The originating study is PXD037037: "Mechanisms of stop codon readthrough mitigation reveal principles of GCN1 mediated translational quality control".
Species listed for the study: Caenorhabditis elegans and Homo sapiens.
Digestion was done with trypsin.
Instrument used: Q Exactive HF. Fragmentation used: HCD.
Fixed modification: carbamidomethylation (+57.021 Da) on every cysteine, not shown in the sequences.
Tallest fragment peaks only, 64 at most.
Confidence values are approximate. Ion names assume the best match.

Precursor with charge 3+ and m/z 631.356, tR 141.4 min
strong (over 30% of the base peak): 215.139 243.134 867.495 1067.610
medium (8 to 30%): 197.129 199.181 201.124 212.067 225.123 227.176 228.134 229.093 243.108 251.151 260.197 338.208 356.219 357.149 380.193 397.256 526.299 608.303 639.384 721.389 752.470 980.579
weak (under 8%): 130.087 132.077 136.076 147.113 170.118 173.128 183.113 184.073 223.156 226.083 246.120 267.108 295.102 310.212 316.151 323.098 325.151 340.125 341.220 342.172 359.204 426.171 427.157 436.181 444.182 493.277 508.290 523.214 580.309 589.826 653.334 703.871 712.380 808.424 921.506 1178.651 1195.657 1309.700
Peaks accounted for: 147.113: y1 +K, 260.197: y2 +L, 397.256: y3 +H, 526.299: y4 +E, 639.384: y5 +L, 752.470: y6 +I, 867.495: y7 +D, 980.579: y8 +I, 1067.610: y9 +S, 1309.700: y11 +NQ, 712.380: y12 2+ +N, 243.134: b2 +EI, 356.219: b3 +I, 130.087: y1-NH3, 508.290: y4-H2O, 1178.651: y10-NH3, 589.826: y10-NH3 2+, 703.871: y12-NH3 2+, 225.123: b2-H2O, 338.208: b3-H2O, 808.424: b7-NH3, 215.139: a2, 173.128: internal SI-CO, 183.113: internal SI-H2O, 199.181: internal II-CO, 201.124: internal SI, 223.156: internal HL-CO, 227.176: internal II, 228.134: internal LN, 229.093: internal NN, 243.108: internal NQ, 251.151: internal HL, 267.108: internal EH, 316.151: internal SID, 341.220: internal ILN, 357.149: internal NNQ, 380.193: internal LEH, 444.182: internal NNQS, 493.277: internal ILEH
Candidate: EIILNNQSIDILEHLK
Estimated confidence: 0.99
Other contenders: none
PTMs: none
Formula: C84H142N22O27
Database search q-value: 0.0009
Protein: DUF19 domain-containing protein (C46C2.5, Q9U3M0)
Residues: 145-160
Measured neutral mass: 1891.046 Da
Stretches of unproven order: E1-I2, N6-Q7